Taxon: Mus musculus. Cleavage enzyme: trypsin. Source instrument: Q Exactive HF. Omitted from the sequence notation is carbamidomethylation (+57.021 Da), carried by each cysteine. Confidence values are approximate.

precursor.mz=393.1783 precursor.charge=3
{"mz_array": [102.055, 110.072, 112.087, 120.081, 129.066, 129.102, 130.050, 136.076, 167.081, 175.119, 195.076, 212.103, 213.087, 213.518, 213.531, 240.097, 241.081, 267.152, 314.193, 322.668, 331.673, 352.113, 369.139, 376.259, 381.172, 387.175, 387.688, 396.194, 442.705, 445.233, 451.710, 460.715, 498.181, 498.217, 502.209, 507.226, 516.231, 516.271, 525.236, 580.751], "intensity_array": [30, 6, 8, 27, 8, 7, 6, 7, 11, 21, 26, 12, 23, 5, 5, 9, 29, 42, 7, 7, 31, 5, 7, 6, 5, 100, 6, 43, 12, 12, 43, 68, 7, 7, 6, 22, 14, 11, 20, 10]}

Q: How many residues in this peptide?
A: Length: 9 residues.

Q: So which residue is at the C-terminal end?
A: The residue is arginine (R).

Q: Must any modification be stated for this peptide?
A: No, none to report.

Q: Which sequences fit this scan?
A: QEEEEAMRR [near certain]

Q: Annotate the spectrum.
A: Imm-E = 102.055, Imm-R-NH3 = 112.087, y1+ = 175.119, b2-H2O+ = 240.097, b2-NH3+ = 241.081, y4++ = 267.152, y2-NH3+ = 314.193, y5-H2O++ = 322.668, y5++ = 331.673, b3-H2O+ = 369.139, prec-H2O+++ = 387.175, y6++ = 396.194, y3-NH3+ = 445.233, y7-H2O++ = 451.710, y7++ = 460.715, b4-H2O+ = 498.181, b8++ = 502.209, y8-H2O++ = 516.231, y4-NH3+ = 516.271, y8++ = 525.236

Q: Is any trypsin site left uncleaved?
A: 1 skipped, after R8.

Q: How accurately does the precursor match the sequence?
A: We calculate m/z 393.1804, so the error is -5.3 ppm.